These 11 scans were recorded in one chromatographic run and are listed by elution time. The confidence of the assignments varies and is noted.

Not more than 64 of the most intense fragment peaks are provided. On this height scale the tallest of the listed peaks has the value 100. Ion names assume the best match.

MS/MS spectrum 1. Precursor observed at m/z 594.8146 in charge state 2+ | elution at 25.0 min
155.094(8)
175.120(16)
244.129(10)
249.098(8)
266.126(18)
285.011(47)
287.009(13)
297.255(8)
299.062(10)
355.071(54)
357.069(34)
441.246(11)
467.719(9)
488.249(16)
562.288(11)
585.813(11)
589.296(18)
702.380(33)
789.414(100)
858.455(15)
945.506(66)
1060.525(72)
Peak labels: y1 (175.120), y4 (488.249), y5 (589.296), y6 (702.380), y7 (789.414), y9 (945.506), y10 (1060.525), b2 (244.129), prec-H2O++ (585.813)
Peptide call: KDGVSITPSER [0.99]
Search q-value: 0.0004; From protein: Titin (Ttn, A2ASS6); Taxon: Mus musculus; Neutral mass: 1187.615 Da

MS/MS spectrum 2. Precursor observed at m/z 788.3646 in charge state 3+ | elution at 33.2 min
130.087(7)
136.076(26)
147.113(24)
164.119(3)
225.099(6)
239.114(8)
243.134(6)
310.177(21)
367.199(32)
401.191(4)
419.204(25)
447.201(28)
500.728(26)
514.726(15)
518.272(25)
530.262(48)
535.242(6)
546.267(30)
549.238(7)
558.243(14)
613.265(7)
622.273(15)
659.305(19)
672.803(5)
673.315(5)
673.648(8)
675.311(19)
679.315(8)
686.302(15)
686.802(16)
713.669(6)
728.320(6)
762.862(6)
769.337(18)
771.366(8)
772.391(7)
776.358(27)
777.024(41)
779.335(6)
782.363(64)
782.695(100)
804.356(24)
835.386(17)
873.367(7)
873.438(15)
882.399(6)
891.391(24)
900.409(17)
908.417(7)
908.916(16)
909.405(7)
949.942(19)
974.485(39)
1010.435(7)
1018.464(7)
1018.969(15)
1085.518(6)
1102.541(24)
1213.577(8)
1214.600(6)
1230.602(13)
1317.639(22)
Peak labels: y1 (147.113), y2 (310.177), y3 (367.199), y4 (530.262), y5 (659.305), y6 (772.391), y7 (873.438), y8 (974.485), y9 (1102.541), y10 (1230.602), y11 (1317.639), y13++ (771.366), y15++ (900.409), y16++ (949.942), y17++ (1018.464), y17+++ (679.315), y1-NH3 (130.087), y9-NH3 (1085.518), y10-NH3 (1213.577), b4-H2O (447.201), b5-H2O (546.267), b6-H2O (675.311), b7-H2O (804.356), b8-H2O (891.391), b9-H2O++ (514.726), b10-H2O++ (558.243), b11-H2O++ (622.273), b12-H2O++ (686.302), b16-H2O++ (908.417), prec-H2O+++ (782.363), prec-NH3+++ (782.695), internal-SH (225.099), internal-TH (239.114), internal-LE (243.134), imm Y (136.076), b12-H2O++ isotope (686.802), y17++ isotope (1018.969)
Peptide call: EPTHVEESHSQQTTLEYGYK [0.99]
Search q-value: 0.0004; From protein: Titin (Ttn, A2ASS6); Taxon: Mus musculus; Neutral mass: 2362.072 Da

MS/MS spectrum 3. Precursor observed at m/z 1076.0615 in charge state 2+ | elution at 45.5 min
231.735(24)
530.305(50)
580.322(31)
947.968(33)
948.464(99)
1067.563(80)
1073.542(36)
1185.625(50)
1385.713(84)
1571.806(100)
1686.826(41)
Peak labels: y4 (530.305), y10 (1185.625), y12 (1385.713), y14 (1571.806), y15 (1686.826), y17++ (947.968), b5 (580.322)
Peptide call: KKHADSVAELGEQIDNLQR [0.90]
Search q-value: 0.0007; Neutral mass: 2150.108 Da

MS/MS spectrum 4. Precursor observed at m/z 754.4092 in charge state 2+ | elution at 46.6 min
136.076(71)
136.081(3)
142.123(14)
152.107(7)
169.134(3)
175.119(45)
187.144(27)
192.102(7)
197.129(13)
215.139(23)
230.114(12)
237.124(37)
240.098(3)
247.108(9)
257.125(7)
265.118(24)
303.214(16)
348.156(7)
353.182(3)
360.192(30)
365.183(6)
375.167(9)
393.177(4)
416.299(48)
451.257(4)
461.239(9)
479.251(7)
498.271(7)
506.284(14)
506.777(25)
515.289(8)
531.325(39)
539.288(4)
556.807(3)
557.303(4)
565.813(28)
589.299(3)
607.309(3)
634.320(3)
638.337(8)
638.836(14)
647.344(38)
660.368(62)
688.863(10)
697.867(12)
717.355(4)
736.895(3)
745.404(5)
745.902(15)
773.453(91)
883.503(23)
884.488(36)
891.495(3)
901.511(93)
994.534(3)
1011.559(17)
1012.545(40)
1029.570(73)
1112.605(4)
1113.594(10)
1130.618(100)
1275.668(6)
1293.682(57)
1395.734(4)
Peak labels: y1 (175.119), y2 (303.214), y3 (416.299), y4 (531.325), y5 (660.368), y6 (773.453), y7 (901.511), y7++ (451.257), y8 (1029.570), y8++ (515.289), y9 (1130.618), y9++ (565.813), y10 (1293.682), y10++ (647.344), y11++ (697.867), b2 (215.139), b4 (479.251), b5 (607.309), y7-H2O (883.503), y7-NH3 (884.488), y8-H2O (1011.559), y8-NH3 (1012.545), y8-H2O++ (506.284), y8-NH3++ (506.777), y9-H2O (1112.605), y9-NH3 (1113.594), y9-H2O++ (556.807), y9-NH3++ (557.303), y10-H2O (1275.668), y10-H2O++ (638.337), y10-NH3++ (638.836), y11-H2O++ (688.863), b2-H2O (197.129), b3-H2O (360.192), b4-H2O (461.239), b5-H2O (589.299), b6-H2O (717.355), a2 (187.144), prec-H2O++ (745.404), prec-NH3++ (745.902), internal-TQ (230.114), internal-TY-CO (237.124), internal-TY-H2O (247.108), internal-QQ (257.125), internal-TY (265.118), internal-YTQ-H2O (375.167), internal-YTQ (393.177), imm Y (136.076)
Peptide call: LTYTQQLEDLKR [0.99]
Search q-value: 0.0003; From protein: Myosin-7 (Myh7, Q91Z83); Taxon: Mus musculus; Neutral mass: 1506.804 Da

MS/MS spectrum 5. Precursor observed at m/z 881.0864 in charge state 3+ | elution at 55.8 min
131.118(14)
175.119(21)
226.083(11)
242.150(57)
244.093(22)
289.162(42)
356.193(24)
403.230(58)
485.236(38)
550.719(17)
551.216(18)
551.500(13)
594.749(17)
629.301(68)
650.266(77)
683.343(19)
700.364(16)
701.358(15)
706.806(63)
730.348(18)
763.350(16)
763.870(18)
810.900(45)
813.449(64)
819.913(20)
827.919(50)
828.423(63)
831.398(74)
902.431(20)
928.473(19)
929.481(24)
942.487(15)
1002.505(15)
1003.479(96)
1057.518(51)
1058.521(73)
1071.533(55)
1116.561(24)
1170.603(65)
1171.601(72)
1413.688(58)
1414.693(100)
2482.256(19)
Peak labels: y1 (175.119), y3 (289.162), y6 (629.301), y7 (730.348), y8 (831.398), y9 (902.431), y10 (1003.479), y11 (1116.561), b9++ (550.719), b11++ (650.266), b12++ (706.806), b13++ (763.350), b9++ isotope (551.216)
Peptide call: C(+57.02)QLSHEGC(+57.02)QAQLLITATTPQDGGR [0.90]
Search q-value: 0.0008; From protein: Obscurin (Obscn, A2AAJ9); Taxon: Mus musculus; Neutral mass: 2640.237 Da

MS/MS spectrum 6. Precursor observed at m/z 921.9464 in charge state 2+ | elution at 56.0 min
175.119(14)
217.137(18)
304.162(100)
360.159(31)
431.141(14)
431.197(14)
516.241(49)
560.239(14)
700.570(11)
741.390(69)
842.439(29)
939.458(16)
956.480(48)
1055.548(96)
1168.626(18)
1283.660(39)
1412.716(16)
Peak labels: y1 (175.119), y2 (304.162), y4 (516.241), y6 (741.390), y7 (842.439), y8 (956.480), y9 (1055.548), y10 (1168.626), y11 (1283.660), b3 (360.159), b4 (431.197), b5 (560.239), y8-NH3 (939.458), a2 (217.137), internal-DAED (431.141)
Peptide call: MLDAEDIVNTPKPDER [0.99]
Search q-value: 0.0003; From protein: Alpha-actinin-2 (Actn2, Q9JI91); Taxon: Mus musculus; Neutral mass: 1841.878 Da

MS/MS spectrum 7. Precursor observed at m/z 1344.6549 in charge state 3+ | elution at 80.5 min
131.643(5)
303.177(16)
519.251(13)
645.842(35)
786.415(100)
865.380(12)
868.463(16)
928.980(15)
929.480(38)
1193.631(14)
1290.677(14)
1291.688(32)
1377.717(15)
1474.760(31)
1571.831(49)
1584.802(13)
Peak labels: y3 (303.177), y5 (519.251), y8 (868.463), y11 (1193.631), y12 (1290.677), y12++ (645.842), y13 (1377.717), y14 (1474.760), y15 (1571.831), y15++ (786.415), y18++ (928.980), b9 (865.380)
Peptide call: AENEAGVGHPSEPTEILSIEDPTSPPSPPLDLHVTDAGR [0.90]
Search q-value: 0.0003; From protein: Titin (Ttn, A2ASS6); Taxon: Mus musculus; Neutral mass: 4030.943 Da

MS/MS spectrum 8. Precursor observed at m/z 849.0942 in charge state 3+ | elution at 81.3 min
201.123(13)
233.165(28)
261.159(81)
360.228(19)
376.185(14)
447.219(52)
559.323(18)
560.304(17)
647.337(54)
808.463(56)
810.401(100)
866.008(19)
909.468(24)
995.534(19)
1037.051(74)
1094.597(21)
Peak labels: y3 (376.185), y4 (447.219), y5 (560.304), y6 (647.337), y7 (810.401), y8 (909.468), b2 (261.159), b3 (360.228), b6 (559.323), a2 (233.165), internal-VT (201.123)
Peptide call: IFVAAGVTDTGLTSSSEVYSIADNK [0.90]
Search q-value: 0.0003; From protein: Kelch-like protein 40 (Klhl40, Q9D783); Taxon: Mus musculus; Neutral mass: 2544.261 Da

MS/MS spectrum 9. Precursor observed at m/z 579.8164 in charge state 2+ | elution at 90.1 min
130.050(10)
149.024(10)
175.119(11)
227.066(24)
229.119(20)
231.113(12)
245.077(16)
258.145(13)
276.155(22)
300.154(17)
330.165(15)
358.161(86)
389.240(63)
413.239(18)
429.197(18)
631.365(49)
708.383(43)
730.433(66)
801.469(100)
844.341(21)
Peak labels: y1 (175.119), y5 (730.433), y6 (801.469), b1 (130.050), b2 (229.119), b3 (358.161), b4 (429.197), a3 (330.165), internal-VEA (300.154)
Peptide call: (+42.01)-SVEAWQIKR [0.99]
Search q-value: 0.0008; From protein: Uncharacterized protein (BC031361, Q3TEN3); Taxon: Mus musculus; Neutral mass: 1157.618 Da

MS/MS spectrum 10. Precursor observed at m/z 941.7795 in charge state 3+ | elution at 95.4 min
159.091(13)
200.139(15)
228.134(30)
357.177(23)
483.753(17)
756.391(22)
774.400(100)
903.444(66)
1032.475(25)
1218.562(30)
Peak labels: y8 (774.400), y9 (903.444), y10 (1032.475), y11 (1218.562), b2 (228.134), b3 (357.177), y8-H2O (756.391), a2 (200.139), imm W (159.091)
Peptide call: NLEVTETFDGEVSLAWEEPLTDGGSK [0.60]
Neutral mass: 2822.317 Da

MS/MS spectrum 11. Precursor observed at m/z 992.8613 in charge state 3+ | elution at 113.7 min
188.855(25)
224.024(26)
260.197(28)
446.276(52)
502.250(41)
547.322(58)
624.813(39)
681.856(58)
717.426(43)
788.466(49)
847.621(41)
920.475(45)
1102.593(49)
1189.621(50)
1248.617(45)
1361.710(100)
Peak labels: y2 (260.197), y3 (446.276), y4 (547.322), y6 (717.426), y7 (788.466), y10 (1102.593), y11 (1189.621), b8 (920.475), b11 (1248.617), b11++ (624.813), b12 (1361.710)
Peptide call: EVLAQLHEEAQLLAELSDQAAAVTWLK [0.90]
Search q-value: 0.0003; From protein: Obscurin (Obscn, A2AAJ9); Taxon: Mus musculus; Neutral mass: 2975.562 Da

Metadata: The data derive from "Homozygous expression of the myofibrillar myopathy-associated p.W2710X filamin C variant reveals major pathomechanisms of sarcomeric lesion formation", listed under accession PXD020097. Species: Mus musculus. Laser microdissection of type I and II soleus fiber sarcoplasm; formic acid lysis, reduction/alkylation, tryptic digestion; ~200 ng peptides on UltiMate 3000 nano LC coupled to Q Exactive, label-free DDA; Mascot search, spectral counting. Sample conditions: material: soleus muscle fiber sarcoplasm, laser-microdissected; extract: tryptic digest. Protease for the digest: trypsin. The experiment used Q Exactive as its mass spectrometer.